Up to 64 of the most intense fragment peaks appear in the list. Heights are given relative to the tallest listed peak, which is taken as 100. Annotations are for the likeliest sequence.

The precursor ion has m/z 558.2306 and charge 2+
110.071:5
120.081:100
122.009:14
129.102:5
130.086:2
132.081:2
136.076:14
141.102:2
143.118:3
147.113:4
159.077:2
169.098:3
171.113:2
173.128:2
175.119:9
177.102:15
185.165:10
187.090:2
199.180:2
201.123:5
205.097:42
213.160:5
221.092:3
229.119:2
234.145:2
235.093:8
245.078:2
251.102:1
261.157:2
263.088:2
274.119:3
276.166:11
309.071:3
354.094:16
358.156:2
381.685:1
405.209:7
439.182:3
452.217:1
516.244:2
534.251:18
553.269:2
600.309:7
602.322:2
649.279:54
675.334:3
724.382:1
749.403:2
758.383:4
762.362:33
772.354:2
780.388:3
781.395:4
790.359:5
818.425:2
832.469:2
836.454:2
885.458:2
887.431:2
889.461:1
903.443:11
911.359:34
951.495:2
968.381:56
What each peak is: 120.081 = immonium F | 175.119 = y1 | 177.102 = a2 | 201.123 = LD-28 internal | 205.097 = b2 | 229.119 = LD internal | 235.093 = C(+45.99)L-28 internal | 245.078 = DE internal | 263.088 = C(+45.99)L internal | 276.166 = y2 | 354.094 = b3 | 381.685 = y6^2 | 405.209 = y3 | 516.244 = y4-18 | 534.251 = y4 | 649.279 = y5 | 762.362 = y6 | 911.359 = y7 | 968.381 = y8
Best candidate: FGC(+45.99)LDEETR
Match confidence: 99%
Modified residues: methylthio (MMTS) blocking on C3; Explained intensity: 73%; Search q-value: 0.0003; Protein match: Epiplakin 1 (Eppk1, A0A8I6AHY5); Taxon: Rattus norvegicus; Residues whose order the peaks leave open: none

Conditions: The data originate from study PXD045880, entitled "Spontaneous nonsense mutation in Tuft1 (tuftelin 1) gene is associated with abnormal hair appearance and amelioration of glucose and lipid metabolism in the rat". Origin (species): Rattus norvegicus. Recorded for this sample: strain: BXH6 recombinant inbred; material: liver; genotype: wild type. The sample was digested using trypsin. Tandem mass spectra were obtained on Orbitrap Exploris 480 by means of HCD fragmentation.